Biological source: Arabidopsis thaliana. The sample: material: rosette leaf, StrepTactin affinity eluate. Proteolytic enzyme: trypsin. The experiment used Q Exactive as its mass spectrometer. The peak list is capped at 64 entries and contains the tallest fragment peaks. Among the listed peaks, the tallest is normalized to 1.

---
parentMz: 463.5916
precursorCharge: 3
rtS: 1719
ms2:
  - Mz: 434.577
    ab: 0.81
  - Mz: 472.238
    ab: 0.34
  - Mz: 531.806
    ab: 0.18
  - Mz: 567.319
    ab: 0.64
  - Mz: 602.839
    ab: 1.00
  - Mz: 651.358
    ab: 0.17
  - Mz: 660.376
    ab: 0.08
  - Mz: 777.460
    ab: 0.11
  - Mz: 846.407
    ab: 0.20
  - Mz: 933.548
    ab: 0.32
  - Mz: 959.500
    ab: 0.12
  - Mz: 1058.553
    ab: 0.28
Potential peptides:
1. SPAAEGVFRDIVK (near certain)
PTMs: none
Backbone bonds with an ion: 6 of 12
Precursor neutral mass: 1387.753 Da
Fragment matches: 777.460 = y_6, 933.548 = y_8, 531.806 = y_9²⁺, 567.319 = y_10²⁺, 602.839 = y_11²⁺, 651.358 = y_12²⁺, 434.577 = y_12³⁺